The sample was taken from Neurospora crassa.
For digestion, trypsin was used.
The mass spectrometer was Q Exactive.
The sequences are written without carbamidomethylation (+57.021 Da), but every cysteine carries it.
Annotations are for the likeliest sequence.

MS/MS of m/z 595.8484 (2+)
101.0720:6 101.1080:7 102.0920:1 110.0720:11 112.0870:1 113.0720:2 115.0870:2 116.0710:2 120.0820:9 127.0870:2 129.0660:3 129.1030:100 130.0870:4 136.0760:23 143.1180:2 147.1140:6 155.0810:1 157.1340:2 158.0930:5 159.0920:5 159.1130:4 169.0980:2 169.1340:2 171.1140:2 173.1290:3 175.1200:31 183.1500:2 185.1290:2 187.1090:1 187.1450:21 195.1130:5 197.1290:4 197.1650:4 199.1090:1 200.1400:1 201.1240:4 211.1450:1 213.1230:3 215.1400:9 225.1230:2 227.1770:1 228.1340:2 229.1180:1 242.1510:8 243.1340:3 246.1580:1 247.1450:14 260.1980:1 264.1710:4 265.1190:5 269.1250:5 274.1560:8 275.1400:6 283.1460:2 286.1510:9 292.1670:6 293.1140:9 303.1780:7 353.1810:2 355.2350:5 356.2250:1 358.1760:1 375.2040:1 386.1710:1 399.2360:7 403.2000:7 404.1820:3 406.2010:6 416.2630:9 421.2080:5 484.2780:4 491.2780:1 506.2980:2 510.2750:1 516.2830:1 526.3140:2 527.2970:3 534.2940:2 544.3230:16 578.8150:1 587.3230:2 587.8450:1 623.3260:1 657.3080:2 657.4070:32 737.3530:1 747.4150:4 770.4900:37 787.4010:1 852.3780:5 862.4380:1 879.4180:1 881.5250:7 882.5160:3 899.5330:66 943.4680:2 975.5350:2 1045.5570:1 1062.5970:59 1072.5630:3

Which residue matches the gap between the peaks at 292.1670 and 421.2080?
The spacing comes out at 129.0410. That corresponds to glutamate (E), residue mass 129.0426.

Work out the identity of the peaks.
101.0720: Q immonium; 101.1080: a1; 112.0870: R-NH3 immonium; 136.0760: Y immonium; 158.0930: y1-NH3; 175.1200: y1; 215.1400: internal EL-CO; 225.1230: internal EL-H2O; 227.1770: internal LL; 242.1510: internal LQ; 243.1340: internal EL; 264.1710: a2; 265.1190: internal YE-CO; 274.1560: b2-H2O; 275.1400: b2-NH3; 286.1510: y2-NH3; 292.1670: b2; 293.1140: internal YE; 303.1780: y2; 355.2350: internal LLQ; 399.2360: y3-NH3; 403.2000: b3-H2O; 404.1820: b3-NH3; 406.2010: internal YEL; 416.2630: y3; 421.2080: b3; 484.2780: internal ELLQ; 506.2980: a4; 516.2830: b4-H2O; 526.3140: y4-H2O; 527.2970: y4-NH3; 534.2940: b4; 544.3230: y4; 657.4070: y5; 770.4900: y6; 881.5250: y7-H2O; 899.5330: y7; 1062.5970: y8

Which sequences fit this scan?
KYELLQLQR
Match probability: 99%
Not ruled out: none close

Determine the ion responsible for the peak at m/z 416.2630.
m/z: 416.2630 | Ion: y3 | Description: the last 3 residues (LQR), charge 1+